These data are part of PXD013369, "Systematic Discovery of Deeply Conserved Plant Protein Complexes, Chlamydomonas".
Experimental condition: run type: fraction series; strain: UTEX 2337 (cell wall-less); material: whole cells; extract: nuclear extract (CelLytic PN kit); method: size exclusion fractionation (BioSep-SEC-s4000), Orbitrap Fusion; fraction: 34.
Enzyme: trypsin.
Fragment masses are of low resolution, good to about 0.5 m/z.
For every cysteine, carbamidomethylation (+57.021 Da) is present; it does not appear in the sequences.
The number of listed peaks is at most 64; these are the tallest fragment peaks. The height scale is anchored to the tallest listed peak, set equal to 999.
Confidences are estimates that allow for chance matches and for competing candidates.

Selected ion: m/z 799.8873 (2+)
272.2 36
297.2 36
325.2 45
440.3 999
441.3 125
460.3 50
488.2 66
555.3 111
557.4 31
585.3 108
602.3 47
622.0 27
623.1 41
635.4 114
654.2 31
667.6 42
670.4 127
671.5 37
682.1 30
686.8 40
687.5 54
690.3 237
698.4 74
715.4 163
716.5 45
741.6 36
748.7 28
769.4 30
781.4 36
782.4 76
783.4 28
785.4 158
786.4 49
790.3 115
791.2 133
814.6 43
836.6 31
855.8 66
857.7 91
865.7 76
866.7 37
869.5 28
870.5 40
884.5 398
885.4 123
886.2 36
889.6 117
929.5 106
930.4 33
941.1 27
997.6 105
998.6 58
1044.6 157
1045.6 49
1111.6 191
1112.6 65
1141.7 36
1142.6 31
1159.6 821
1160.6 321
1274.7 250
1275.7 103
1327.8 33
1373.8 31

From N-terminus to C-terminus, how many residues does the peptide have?
15 residues.

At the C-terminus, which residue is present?
R, that is, arginine.

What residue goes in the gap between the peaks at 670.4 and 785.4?
The gap comes to 115.0. The residue that fits is aspartate (D), residue mass 115.0.

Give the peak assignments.
440.3 (y4); 1159.6 (b11); 884.5 (y8); 1160.6 (b11 13C); 1274.7 (y11); 1111.6 (y10); 715.4 (b7); 785.4 (y7); 1044.6 (b10); 791.2 (precursor-H2O(2+)); 670.4 (y6); 441.3 (y4 13C); 885.4 (y8 13C); 555.3 (y5); 585.3 (b6-NH3); 929.5 (b9); 997.6 (y9); 1275.7 (y11 13C); 698.4 (b7-NH3); 488.2 (b5); 1112.6 (y10 13C); 998.6 (y9 13C); 460.3 (a5); 786.4 (y7 13C); 1045.6 (b10 13C); 602.3 (b6); 716.5 (b7 13C); 814.6 (b8); 671.5 (y6 13C); 297.2 (a4); 1141.7 (b11-H2O); 272.2 (y2); 1327.8 (b13); 930.4 (b9 13C); 1373.8 (y12)

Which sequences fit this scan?
PGAVYNIVDDDPAPR, 0.99

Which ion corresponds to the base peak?
It is y4 at m/z 440.3: the last 4 residues (PAPR), charge 1+.

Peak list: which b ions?
b5, b6, b7, b8, b9, b10, b11 and b13.